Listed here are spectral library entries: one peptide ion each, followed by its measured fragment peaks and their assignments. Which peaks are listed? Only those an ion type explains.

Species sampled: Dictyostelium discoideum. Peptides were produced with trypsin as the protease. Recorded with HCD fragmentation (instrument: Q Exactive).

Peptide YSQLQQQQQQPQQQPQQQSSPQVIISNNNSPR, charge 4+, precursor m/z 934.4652
mz 257.125 height 220 label int QQ | mz 272.172 height 124 label y2 | mz 325.188 height 180 label int PQV | mz 354.179 height 265 label int QQP | mz 379.165 height 110 label b3 |
mz 385.185 height 133 label int QQQ | mz 482.238 height 449 label int QQQP | mz 492.247 height 129 label b4 | mz 587.293 height 100 label y5 | mz 620.304 height 92 label b5 |
mz 656.304 height 89 label int PQQQSS | mz 669.864 height 123 label y12++ | mz 670.362 height 130 label y12++ isotope | mz 701.335 height 269 label y6 | mz 748.360 height 125 label b6 |
mz 771.344 height 92 label y7-NH3 | mz 788.367 height 999 label y7 | mz 876.432 height 135 label b7 | mz 901.452 height 888 label y8 | mz 997.510 height 171 label y18++ |
mz 1014.536 height 559 label y9 | mz 1113.604 height 250 label y10 | mz 1132.553 height 107 label b9 | mz 1243.580 height 110 label b10-NH3 | mz 1260.598 height 246 label b10 |
mz 1338.717 height 313 label y12
Probability correct: 99%